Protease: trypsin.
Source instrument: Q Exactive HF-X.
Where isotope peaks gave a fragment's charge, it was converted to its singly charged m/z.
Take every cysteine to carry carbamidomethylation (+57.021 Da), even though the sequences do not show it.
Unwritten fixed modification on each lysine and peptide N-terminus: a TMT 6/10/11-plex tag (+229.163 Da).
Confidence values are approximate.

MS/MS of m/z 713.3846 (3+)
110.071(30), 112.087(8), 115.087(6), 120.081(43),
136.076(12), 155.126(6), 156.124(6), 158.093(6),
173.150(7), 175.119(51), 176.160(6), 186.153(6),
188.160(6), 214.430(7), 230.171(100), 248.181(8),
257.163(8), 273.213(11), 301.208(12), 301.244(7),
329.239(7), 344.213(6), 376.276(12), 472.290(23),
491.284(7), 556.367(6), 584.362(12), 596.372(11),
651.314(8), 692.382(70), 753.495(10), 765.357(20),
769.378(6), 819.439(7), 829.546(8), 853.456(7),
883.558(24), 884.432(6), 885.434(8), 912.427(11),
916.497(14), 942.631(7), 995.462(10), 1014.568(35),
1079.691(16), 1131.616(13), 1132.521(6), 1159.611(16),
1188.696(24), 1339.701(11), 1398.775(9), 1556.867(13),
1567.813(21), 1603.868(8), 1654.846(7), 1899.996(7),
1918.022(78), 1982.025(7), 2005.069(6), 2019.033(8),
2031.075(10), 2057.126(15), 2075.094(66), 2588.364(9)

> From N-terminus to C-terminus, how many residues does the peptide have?
Residue count: 14.

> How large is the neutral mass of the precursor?
Evaluating 3 × (m/z − 1.00728) gives 2137.132 Da.

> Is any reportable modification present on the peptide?
Yes. Present: oxidation on M7.

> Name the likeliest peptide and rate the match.
GGFCNFM[Oxidation]HLKPISR
How sure: 99%

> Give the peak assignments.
{"cleaved tag": 230.171, "y1": 175.119, "immonium F": 120.081, "immonium H": 110.071, "y4": 472.290, "b5": 765.357, "y7": 1079.691, "b6": 912.427, "b7-CH4SO": 995.462, "y5": 829.546, "immonium R-NH3": 112.087, "b4": 651.314, "y6": 942.631, "b3": 491.284, "y1-NH3": 158.093, "b2": 344.213, "b8-CH4SO": 1132.521, "a6": 884.432}

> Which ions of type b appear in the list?
b2, b3, b4, b5 and b6.

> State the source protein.
Splicing factor U2AF 35 kDa subunit (U2AF1, Q01081), residues 166 to 179.

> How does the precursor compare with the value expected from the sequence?
Calculation gives m/z 713.3850, hence an error of -0.5 ppm.